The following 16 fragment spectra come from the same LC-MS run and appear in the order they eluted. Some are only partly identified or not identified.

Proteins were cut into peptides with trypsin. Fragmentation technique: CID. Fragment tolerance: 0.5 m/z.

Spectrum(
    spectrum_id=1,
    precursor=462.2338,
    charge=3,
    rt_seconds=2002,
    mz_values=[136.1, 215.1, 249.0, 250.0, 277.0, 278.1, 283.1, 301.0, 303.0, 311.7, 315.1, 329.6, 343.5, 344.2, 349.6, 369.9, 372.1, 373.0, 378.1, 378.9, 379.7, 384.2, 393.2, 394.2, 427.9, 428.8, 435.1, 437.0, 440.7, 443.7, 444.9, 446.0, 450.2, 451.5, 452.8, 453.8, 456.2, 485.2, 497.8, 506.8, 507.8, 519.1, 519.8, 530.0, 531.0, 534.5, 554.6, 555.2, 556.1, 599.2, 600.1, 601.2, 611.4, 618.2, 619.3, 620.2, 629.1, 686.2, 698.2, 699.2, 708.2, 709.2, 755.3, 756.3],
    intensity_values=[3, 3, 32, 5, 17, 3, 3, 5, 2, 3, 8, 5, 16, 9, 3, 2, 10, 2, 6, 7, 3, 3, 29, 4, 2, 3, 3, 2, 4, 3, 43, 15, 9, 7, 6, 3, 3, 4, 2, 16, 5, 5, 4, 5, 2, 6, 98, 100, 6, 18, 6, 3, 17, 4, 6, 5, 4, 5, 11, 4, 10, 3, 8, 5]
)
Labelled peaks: 393.2: b8++, 343.5: b7++, 372.1: y3, 315.1: b6++, 686.2: b7, 485.2: y4, 629.1: b6, 373.0: y3 isotope
Best match: AHSSM[Oxidation]VGVN[Deamidated]LPQK [uncertain] / AHSSM[Oxidation]VGVNLPQK at M+1 [outside chance] / AHSSM[Oxidation]VGVNLPQ[Deamidated]K [outside chance]
Neutral mass: 1383.680 Da

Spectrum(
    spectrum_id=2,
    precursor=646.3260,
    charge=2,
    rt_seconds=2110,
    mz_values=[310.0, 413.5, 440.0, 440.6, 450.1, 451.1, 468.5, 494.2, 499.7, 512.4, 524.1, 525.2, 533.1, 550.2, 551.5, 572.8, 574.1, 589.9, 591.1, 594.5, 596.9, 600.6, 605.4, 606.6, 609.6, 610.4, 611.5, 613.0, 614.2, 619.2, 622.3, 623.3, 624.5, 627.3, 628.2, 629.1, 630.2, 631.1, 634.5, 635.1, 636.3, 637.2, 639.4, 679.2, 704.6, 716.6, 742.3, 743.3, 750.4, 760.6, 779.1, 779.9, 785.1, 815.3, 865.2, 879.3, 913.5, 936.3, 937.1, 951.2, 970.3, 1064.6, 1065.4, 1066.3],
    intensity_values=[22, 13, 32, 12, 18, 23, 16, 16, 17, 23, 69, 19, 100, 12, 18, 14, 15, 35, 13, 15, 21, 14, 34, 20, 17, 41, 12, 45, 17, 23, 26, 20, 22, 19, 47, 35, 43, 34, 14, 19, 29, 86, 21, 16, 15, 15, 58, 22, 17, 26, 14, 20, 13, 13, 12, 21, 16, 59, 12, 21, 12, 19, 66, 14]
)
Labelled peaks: 533.1: y8++, 637.2: p-H2O++, 1065.4: y8, 936.3: y7, 742.3: y5, 613.0: y4, 589.9: y9++, 440.0: y6++, 743.3: y5 isotope, 879.3: y6, 450.1: y3, 679.2: b6, 1066.3: y8 isotope, 970.3: b8, 550.2: b5, 937.1: y7 isotope
Best match: LIEGHEYQFR [probable]
Bonds covered: 8 of 9
Neutral mass: 1290.637 Da

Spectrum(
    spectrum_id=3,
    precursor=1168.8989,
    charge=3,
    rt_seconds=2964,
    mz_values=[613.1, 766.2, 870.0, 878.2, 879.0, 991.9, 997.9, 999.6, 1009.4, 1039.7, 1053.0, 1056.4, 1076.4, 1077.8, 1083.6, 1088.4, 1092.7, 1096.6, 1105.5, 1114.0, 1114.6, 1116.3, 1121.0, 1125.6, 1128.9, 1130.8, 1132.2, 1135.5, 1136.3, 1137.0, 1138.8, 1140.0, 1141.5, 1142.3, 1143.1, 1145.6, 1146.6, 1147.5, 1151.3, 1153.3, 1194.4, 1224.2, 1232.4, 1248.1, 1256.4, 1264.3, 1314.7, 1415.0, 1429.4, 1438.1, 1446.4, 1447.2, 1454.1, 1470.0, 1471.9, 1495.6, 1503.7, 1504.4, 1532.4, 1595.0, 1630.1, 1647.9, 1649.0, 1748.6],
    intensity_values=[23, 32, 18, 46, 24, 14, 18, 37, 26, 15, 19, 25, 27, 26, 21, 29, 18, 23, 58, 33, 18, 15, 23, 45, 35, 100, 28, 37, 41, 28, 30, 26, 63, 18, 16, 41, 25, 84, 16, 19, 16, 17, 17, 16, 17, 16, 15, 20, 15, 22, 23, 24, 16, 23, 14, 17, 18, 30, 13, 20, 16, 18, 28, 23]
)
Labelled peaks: 1130.8: y32+++, 1105.5: b10, 878.2: y17++, 1136.3: y22++, 999.6: y19++, 1138.8: b21++, 1446.4: y27++, 1748.6: b16, 1083.6: y21-H2O++, 1092.7: y21++, 1503.7: y28++, 1454.1: b28++, 1264.3: y24++
Best match: IPSTVDSNYQQSSVNQPVNAM[Oxidation]SSQAANARPTPK at M+1 [uncertain]
Neutral mass: 3503.675 Da (M+1 peak)

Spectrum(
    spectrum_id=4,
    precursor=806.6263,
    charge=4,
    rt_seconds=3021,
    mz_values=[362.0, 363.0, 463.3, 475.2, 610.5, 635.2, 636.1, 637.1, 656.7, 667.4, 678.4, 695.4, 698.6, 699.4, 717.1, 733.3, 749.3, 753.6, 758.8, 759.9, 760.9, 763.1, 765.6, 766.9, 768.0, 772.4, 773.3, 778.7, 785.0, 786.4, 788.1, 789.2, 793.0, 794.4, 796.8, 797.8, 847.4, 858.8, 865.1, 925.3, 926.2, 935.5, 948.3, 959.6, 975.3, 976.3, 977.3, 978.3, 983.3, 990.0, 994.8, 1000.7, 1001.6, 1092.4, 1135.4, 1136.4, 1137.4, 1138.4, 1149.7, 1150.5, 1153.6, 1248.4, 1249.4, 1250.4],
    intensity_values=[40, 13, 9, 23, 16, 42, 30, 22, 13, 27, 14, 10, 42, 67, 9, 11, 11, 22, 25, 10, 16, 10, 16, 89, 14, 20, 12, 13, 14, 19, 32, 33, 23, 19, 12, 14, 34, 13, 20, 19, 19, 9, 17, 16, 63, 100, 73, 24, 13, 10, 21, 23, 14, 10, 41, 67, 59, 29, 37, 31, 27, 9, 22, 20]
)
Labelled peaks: 766.9: y22+++, 635.2: b11++, 1149.7: y22++, 847.4: y7, 695.4: y13++, 463.3: b8++
Best match: QKEEAPLEPSC[Carbamidomethyl]SPGADHAAGEITSEIQNEK at M+1 [favoured]
Neutral mass: 3222.476 Da (M+1 peak)

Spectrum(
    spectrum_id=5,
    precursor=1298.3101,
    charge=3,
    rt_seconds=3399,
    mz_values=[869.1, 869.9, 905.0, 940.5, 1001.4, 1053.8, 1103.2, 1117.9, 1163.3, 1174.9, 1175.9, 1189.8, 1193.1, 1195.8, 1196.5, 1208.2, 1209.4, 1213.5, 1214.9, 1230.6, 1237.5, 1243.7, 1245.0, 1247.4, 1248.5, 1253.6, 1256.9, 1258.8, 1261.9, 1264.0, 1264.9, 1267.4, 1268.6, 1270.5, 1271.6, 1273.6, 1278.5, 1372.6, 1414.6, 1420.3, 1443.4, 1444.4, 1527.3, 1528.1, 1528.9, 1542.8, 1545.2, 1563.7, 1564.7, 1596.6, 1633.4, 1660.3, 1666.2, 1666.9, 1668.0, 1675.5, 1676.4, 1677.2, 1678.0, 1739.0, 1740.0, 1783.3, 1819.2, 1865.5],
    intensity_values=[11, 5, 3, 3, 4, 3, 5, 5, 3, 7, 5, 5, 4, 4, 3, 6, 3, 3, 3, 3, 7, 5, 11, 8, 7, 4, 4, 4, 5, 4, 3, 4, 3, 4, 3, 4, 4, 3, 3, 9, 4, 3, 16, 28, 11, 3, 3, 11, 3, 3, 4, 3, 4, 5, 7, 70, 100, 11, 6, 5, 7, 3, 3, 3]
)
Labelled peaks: no assignments
Best match: none found
Neutral mass: 3891.908 Da

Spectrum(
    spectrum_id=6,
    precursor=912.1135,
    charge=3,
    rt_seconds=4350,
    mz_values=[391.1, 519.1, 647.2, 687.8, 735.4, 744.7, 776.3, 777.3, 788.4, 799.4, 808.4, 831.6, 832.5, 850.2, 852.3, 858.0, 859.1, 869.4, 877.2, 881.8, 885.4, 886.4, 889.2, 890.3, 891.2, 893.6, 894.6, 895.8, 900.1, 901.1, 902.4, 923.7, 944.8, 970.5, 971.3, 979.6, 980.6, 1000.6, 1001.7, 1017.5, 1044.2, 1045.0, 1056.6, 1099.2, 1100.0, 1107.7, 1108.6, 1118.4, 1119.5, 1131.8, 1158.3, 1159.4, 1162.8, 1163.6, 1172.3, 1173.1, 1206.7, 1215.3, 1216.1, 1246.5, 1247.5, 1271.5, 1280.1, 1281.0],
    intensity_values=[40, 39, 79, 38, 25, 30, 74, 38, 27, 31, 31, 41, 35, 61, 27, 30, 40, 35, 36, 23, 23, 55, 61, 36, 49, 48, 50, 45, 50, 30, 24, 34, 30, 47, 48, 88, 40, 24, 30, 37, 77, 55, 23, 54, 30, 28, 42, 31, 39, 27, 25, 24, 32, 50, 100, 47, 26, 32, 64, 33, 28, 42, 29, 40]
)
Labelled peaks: 1172.3: b20++, 979.6: b17++, 647.2: y5, 1044.2: b18++, 776.3: y6, 1216.1: b21++, 889.2: y7, 391.1: y3, 859.1: b15++, 519.1: y4, 777.3: y6 isotope, 687.8: b12++, 1017.5: y8, 890.3: y7 isotope, 1246.5: y10, 1118.4: y9, 808.4: b14++, 744.7: b13++, 1280.1: b22++, 1247.5: y10 isotope, 788.4: y13++, 1206.7: b21-H2O++, 1158.3: b10, 735.4: b13-H2O++
Best match: EITSHFQTTLTDIQTQIEQQSER at M+1 [probable]
Bonds covered: 12 of 22
Neutral mass: 2733.319 Da (M+1 peak)

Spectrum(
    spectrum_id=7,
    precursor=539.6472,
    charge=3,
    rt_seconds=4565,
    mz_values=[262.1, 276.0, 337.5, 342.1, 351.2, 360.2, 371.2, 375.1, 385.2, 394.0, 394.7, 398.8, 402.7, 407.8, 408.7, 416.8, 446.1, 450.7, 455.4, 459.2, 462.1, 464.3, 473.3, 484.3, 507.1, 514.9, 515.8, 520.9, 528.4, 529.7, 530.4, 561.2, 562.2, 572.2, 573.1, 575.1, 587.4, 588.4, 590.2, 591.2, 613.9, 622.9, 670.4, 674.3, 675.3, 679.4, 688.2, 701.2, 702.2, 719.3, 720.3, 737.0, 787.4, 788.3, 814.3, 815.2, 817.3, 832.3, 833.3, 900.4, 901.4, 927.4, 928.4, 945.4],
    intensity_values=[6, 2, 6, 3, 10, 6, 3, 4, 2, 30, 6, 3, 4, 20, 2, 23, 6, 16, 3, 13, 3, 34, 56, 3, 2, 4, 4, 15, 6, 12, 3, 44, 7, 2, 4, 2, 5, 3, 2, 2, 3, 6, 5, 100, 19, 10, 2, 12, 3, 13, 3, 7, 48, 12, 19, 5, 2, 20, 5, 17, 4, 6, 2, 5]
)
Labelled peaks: no assignments
Best match: no peptide assigned
Neutral mass: 1615.920 Da

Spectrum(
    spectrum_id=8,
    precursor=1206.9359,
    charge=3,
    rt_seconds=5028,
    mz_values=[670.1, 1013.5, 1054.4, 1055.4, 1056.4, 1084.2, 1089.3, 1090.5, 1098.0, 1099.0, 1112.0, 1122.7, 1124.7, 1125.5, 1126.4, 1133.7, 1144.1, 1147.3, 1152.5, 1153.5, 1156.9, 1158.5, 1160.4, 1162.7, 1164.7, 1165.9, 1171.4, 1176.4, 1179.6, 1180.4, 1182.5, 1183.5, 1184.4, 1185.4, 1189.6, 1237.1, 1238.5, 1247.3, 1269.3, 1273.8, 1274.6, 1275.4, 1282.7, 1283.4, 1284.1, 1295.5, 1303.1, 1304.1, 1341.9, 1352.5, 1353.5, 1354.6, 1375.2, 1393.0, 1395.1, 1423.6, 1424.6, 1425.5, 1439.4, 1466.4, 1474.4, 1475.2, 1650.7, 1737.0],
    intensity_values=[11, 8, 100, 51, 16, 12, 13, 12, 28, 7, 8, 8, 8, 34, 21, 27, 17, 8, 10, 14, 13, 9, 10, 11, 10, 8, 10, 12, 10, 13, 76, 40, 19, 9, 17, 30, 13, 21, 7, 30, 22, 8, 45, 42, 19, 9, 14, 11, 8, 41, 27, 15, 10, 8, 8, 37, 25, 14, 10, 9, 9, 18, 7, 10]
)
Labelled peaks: 1054.4: y9, 1182.5: y11, 1055.4: y9 isotope, 1282.7: b24++, 1352.5: y13, 1183.5: y11 isotope, 1423.6: y14, 1125.5: y10, 1273.8: b24-H2O++, 1098.0: b19++, 1133.7: b20++, 1353.5: y13 isotope, 1424.6: y14 isotope, 1247.3: b23++, 1126.4: y10 isotope, 1475.2: b28++, 1153.5: b21-NH3++ or b21-H2O++, 1303.1: y24++, 1084.2: y21++, 670.1: y5, 1375.2: b26++, 1158.5: b10-H2O, 1295.5: y12, 1013.5: b9, 1124.7: b20-H2O++, 1650.7: y16
Best match: ISNLKENTLYQFQVSAMNIAGLGAPSTVSEC[Carbamidomethyl]FK at M+1 [probable]
Bonds covered: 11 of 32
Neutral mass: 3617.786 Da (M+1 peak)

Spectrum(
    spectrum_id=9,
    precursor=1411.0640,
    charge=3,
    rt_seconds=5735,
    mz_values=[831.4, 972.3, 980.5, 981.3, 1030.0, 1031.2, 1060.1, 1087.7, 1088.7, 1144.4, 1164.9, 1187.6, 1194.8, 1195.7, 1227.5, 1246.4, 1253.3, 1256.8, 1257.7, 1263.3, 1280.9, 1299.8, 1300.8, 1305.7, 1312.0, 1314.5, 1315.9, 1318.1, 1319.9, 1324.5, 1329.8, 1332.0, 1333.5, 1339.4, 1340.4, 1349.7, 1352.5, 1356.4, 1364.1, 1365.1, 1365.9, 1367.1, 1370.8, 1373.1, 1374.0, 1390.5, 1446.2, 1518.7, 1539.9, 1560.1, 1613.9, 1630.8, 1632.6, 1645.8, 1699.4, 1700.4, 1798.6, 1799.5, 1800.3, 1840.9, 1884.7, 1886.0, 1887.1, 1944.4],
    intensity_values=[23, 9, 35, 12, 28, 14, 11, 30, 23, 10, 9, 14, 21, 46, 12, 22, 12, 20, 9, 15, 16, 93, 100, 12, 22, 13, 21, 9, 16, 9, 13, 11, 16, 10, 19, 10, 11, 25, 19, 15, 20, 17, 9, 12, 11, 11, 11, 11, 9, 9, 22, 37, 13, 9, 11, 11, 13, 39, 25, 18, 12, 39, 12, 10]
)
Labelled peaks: 1300.8: y11, 1299.8: y23++, 1886.0: y16-NH3, 980.5: y17++, 1087.7: y19++, 1356.4: y24++, 831.4: y7, 1194.8: y21++, 1187.6: y10, 1887.1: y16-NH3 isotope, 1144.4: y20++, 1944.4: b35++
Best match: ALYTAC[Carbamidomethyl]GGVNPQQC[Carbamidomethyl]LPITLDVGTENEELLKDPLYIGLR [probable]
Bonds covered: 10 of 37
Neutral mass: 4230.170 Da
Specificity: one end was not made by the enzyme

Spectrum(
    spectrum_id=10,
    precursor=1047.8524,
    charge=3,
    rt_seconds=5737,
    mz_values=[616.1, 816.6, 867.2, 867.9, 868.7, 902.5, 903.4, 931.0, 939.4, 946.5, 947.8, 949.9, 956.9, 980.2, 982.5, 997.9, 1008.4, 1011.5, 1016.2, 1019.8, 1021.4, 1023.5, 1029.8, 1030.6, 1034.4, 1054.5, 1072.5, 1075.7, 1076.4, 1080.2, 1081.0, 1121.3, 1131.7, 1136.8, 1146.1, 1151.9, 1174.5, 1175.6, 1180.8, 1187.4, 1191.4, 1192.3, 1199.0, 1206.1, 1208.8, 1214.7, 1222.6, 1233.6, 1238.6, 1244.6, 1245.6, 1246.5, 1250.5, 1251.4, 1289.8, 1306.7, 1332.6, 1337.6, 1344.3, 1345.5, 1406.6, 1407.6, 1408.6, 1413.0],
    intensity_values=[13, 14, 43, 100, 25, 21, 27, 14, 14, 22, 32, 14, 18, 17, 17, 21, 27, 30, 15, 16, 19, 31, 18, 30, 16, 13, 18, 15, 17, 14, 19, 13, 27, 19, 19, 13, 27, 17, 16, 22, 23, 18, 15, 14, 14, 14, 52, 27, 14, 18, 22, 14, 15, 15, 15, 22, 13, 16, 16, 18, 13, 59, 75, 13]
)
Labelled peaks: 867.9: y15++, 1407.6: b12, 1233.6: y11-NH3, 903.4: y16++, 1191.4: b20++, 946.5: b16++, 982.5: b8, 1076.4: b18++, 1250.5: y11, 1251.4: y11 isotope, 1332.6: y12-NH3 or b23-H2O++
Best match: SLLVVHFWAPWAPQC[Carbamidomethyl]VQ[Deamidated]MNDVMAELAK [outside chance] / SLLVVHFWAPWAPQC[Carbamidomethyl]VQMN[Deamidated]DVMAELAK [outside chance]
These differ only in where the modification sits.
Neutral mass: 3140.535 Da

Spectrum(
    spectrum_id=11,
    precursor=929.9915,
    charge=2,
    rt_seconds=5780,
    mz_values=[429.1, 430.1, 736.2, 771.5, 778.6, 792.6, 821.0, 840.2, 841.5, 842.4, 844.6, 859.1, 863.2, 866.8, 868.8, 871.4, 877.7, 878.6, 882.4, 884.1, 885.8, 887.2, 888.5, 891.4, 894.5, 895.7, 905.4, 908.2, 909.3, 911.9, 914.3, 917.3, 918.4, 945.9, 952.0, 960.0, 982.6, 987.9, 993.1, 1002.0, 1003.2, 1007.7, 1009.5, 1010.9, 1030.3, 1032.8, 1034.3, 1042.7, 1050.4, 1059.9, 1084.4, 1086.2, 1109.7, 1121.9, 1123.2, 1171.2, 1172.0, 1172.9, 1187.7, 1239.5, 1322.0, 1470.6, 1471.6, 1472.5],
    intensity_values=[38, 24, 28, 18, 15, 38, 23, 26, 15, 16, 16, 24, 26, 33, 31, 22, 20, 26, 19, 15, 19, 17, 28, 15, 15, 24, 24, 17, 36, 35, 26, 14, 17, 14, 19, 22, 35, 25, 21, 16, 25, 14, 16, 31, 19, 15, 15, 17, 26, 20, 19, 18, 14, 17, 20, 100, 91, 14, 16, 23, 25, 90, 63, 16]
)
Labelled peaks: 1470.6: y13, 792.6: y14++, 840.2: y7, 1187.7: y10
Best match: FQIPSVFTVCVSYLQK [outside chance]
Neutral mass: 1857.968 Da

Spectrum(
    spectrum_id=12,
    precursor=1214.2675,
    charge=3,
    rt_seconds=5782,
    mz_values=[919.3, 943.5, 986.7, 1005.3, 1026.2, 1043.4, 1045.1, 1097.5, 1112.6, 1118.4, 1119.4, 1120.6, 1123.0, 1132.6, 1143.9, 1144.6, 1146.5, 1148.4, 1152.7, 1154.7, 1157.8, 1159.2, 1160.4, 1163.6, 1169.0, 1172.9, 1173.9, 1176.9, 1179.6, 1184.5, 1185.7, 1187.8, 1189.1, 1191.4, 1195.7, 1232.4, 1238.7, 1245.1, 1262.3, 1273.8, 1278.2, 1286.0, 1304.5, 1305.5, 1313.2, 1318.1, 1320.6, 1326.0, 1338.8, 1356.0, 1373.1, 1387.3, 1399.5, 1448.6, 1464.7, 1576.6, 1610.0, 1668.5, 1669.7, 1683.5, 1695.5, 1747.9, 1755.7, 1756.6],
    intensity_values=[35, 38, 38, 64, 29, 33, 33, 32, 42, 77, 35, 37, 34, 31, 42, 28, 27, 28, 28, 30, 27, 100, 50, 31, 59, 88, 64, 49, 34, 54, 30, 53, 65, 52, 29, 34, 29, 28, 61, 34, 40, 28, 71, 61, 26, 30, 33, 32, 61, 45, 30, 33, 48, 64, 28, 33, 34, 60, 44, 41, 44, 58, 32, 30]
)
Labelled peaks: 1172.9: y21++, 1118.4: y10, 1304.5: y12, 1005.3: y9, 1262.3: b21++, 1305.5: y12 isotope, 1668.5: b13, 1169.0: b19++, 1669.7: b13 isotope, 1112.6: b18++, 1683.5: b29++, 943.5: y17++, 1119.4: y10 isotope, 1576.6: b27++, 1043.4: y19++, 1755.7: b14, 1756.6: b14 isotope
Best match: FVQIC[Carbamidomethyl]KEEDFMQLSPQ[Deamidated]ELISVISNDSLNVEK [outside chance] / FVQIC[Carbamidomethyl]KEEDFMQLSPQELISVISNDSLNVEK at M+1 [outside chance] / FVQ[Deamidated]IC[Carbamidomethyl]KEEDFMQLSPQELISVISNDSLNVEK [outside chance] / FVQIC[Carbamidomethyl]KEEDFMQ[Deamidated]LSPQELISVISNDSLNVEK [outside chance]
Neutral mass: 3639.781 Da

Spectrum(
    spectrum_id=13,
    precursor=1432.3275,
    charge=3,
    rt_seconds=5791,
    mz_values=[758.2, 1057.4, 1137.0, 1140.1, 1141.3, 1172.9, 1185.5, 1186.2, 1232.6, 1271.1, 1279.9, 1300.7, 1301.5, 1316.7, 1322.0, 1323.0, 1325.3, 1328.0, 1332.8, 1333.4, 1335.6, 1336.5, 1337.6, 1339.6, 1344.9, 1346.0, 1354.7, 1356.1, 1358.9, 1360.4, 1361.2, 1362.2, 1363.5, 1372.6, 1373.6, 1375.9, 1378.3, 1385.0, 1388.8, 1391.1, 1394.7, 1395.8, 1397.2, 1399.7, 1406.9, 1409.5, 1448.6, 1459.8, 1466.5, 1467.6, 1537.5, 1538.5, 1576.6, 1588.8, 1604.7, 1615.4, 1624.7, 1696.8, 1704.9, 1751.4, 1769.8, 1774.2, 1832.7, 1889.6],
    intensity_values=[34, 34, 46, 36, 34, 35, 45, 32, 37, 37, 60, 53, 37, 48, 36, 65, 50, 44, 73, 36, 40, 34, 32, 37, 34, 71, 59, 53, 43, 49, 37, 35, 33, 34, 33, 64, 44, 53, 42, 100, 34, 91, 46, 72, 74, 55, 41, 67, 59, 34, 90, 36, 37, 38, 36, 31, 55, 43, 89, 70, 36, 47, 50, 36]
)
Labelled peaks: 1704.9: b31++, 1466.5: y14, 1624.7: y16 or b14, 1774.2: y33++, 1185.5: y11, 1769.8: b32++, 1889.6: y35++, 1057.4: y10, 758.2: y7, 1467.6: y14 isotope
Best match: EMQEN[Deamidated]DASMQNVVFDYLHATAFQGTPLAQAVEGPSENVR [outside chance] / EMQENDASMQN[Deamidated]VVFDYLHATAFQGTPLAQAVEGPSENVR [outside chance] / EMQ[Deamidated]ENDASMQNVVFDYLHATAFQGTPLAQAVEGPSENVR [outside chance] / EMQENDASMQ[Deamidated]NVVFDYLHATAFQGTPLAQAVEGPSENVR [outside chance]
These differ only in where the modification sits.
Neutral mass: 4293.961 Da

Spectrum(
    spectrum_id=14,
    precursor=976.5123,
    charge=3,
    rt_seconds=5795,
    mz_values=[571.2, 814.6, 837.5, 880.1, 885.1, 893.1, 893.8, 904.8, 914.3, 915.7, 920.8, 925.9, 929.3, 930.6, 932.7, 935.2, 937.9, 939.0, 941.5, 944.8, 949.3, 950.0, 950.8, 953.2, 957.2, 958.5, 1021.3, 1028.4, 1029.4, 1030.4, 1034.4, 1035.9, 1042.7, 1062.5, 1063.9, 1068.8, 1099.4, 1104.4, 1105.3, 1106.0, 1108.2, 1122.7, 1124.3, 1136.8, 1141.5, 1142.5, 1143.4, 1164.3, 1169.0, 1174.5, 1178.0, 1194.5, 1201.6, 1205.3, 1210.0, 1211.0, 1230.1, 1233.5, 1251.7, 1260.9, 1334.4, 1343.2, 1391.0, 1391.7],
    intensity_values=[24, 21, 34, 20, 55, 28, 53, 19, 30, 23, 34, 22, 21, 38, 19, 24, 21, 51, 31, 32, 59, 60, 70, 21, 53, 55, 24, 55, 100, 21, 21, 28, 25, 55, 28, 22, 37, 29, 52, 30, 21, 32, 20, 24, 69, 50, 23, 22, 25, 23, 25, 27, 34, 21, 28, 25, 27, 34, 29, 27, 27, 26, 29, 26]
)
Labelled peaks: 1141.5: y11, 950.0: b16++, 1028.4: y10, 893.8: b15++, 1142.5: y11 isotope, 914.3: y8, 1391.0: b25++, 1251.7: b23-H2O++, 1035.9: b19++, 1210.0: b22++, 1260.9: b23++, 1230.1: y22++, 1343.2: y24++, 1136.8: b21++
Best match: IQLINNMLDKVNEM[Oxidation]IIGGGMAFTFLK at M+1 [uncertain] / IQ[Deamidated]LINNM[Oxidation]LDKVNEMIIGGGMAFTFLK [outside chance] / IQ[Deamidated]LINNMLDKVNEM[Oxidation]IIGGGMAFTFLK [outside chance]
Neutral mass: 2926.515 Da (M+1 peak)

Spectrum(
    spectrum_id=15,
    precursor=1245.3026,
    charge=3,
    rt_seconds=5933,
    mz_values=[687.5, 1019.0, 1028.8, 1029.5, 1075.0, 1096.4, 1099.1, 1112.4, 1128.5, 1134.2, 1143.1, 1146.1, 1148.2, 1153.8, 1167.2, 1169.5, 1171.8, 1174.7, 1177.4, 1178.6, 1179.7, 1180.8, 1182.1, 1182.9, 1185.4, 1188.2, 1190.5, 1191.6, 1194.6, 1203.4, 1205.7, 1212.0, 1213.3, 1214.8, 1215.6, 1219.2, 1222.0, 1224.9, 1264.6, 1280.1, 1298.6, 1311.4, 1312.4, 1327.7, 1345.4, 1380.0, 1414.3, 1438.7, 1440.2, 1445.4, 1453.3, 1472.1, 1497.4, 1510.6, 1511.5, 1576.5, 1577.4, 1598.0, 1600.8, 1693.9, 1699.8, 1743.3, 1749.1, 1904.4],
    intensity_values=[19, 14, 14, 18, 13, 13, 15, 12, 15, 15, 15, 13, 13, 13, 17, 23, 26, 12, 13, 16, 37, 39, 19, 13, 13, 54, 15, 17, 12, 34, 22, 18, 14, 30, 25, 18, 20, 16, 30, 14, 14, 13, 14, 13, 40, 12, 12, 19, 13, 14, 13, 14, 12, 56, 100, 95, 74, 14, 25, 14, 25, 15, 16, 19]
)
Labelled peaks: 1576.5: y30++, 1510.6: y29++, 1699.8: y32++, 1438.7: a13, 1134.2: y22++, 1743.3: y33++, 1693.9: b32++, 1311.4: b24++, 1453.3: b27-H2O++ or y28-H2O++, 1112.4: y11
Best match: TFSFVMPSLVDEIALDKDDLGLITSSQSAAYAISK at M+1 [favoured] / TFSFVMPSLVDEIALDKDDLGLITSSQ[Deamidated]SAAYAISK [outside chance]
A deamidated peptide is hard to tell from a heavier isotope of the unmodified one.
Neutral mass: 3732.886 Da (M+1 peak)

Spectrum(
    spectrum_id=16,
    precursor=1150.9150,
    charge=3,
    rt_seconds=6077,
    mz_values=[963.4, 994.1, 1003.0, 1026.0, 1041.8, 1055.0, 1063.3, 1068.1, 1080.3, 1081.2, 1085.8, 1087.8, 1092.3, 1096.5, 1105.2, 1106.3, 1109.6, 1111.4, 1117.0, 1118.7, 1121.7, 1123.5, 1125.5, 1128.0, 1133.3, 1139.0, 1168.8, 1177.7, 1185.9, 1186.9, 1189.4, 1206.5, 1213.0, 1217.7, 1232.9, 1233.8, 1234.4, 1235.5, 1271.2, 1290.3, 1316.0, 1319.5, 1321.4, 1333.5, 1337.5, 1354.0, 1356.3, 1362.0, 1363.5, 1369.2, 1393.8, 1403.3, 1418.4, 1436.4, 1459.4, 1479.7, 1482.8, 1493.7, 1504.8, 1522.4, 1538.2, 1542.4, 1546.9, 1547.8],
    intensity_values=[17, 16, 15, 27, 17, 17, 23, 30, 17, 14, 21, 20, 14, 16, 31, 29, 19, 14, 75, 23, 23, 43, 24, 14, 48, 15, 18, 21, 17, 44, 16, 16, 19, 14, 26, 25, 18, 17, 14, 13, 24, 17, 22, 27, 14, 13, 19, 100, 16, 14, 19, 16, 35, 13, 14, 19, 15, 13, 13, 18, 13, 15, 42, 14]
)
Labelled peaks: no assignments
Best match: unidentified
Neutral mass: 3449.723 Da